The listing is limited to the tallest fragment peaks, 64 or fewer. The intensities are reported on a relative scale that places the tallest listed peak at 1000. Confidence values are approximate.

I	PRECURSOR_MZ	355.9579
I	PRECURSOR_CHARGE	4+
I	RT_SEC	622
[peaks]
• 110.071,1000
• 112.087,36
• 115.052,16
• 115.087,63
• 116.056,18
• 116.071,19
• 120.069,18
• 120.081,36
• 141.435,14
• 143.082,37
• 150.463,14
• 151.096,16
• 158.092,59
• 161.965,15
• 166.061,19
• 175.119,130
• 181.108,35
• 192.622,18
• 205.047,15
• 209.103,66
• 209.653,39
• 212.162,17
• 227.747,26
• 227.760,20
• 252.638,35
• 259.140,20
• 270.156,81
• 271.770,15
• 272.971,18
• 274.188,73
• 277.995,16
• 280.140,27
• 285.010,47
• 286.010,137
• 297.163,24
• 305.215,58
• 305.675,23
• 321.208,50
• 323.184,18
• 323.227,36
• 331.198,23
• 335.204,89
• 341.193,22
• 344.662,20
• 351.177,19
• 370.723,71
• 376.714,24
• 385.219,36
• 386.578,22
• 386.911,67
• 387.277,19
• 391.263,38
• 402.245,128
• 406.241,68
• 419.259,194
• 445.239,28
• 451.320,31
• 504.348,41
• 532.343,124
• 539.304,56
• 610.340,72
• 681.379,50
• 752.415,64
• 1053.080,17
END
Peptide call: (+304.21)-NIHAAAHQVR (confident)
Formula: C55[13C]7H102N20[15N]2O16 | Calculated monoisotopic mass: 1419.8020 Da | Precursor mass error: +0.4 ppm | Explained intensity: 76% | Bond coverage: 9 of 9 | Source protein: U3 small nucleolar RNA-associated protein 14 homolog A (UTP14A, Q9BVJ6) | Order not fixed by the main ion series: none
Identified fragments: 110.071 -> Imm-H | 112.087 -> Imm-R-NH3 | 115.087 -> internal AA-CO | 143.082 -> internal AA | 158.092 -> y1-NH3 | 175.119 -> y1 | 181.108 -> internal HA-CO | 209.103 -> internal HA | 270.156 -> y4++ | 274.188 -> y2 | 280.140 -> internal HAA | 297.163 -> y8+++ | 305.215 -> intact tag | 305.675 -> y5++ | 335.204 -> b3++ | 341.193 -> y6++ | 351.177 -> internal HAAA | 370.723 -> b4++ | 376.714 -> y7++ | 385.219 -> y3-NH3 | 391.263 -> a1 | 402.245 -> y3 | 406.241 -> b5++ | 419.259 -> b1 | 445.239 -> y8++ | 504.348 -> a2 | 532.343 -> b2 | 539.304 -> y4 | 610.340 -> y5 | 681.379 -> y6 | 752.415 -> y7

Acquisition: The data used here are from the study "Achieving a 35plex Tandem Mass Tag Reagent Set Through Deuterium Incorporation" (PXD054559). The material is from Homo sapiens. Sample details: material: cells. The protease used was trypsin. Peptide fragmentation: HCD.